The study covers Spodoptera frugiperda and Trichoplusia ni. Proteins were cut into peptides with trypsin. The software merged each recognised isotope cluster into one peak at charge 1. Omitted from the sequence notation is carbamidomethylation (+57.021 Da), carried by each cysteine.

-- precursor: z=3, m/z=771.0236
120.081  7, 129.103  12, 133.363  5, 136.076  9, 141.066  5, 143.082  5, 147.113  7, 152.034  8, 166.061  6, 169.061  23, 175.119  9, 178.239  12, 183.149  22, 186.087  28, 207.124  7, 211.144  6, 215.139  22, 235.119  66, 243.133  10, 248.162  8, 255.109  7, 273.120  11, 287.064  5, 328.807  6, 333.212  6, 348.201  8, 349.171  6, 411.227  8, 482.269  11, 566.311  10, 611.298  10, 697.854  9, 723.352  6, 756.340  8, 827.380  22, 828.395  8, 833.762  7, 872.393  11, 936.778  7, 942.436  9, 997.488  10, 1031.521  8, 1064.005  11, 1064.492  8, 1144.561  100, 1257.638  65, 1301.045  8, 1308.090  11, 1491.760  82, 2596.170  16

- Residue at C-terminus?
  It is lysine (K).

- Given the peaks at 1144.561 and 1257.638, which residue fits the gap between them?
  Taking the difference yields 113.077, in agreement with leucine or isoleucine (L/I), residue mass 113.084.

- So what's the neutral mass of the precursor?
  (m/z − 1.00728) × 3 = 2310.049 Da.

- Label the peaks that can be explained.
  y10 (1144.561); y13 (1491.760); PH internal (235.119); y11 (1257.638); b2 (186.087); b2-NH3 (169.061); y7 (827.380); y1-H2O (129.103); y4 (482.269); b3 (273.120); y9 (997.488); PHIFA internal (566.311); y5 (611.298); y12++ (697.854); imm(Y) (136.076); y3 (411.227); y2 (248.162); b3-H2O (255.109); imm(F) (120.081); y1 (147.113); PH-CO internal (207.124)

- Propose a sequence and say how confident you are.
  GQSM[Oxidation]GDLDPHIFAVSEEAYTK (prob. 99%)

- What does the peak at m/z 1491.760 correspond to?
  Ion y13 is the peak at m/z 1491.760: the last 13 residues (PHIFAVSEEAYTK), charge 1+.

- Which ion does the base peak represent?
  m/z 1144.561 is y10: the last 10 residues (FAVSEEAYTK), charge 1+.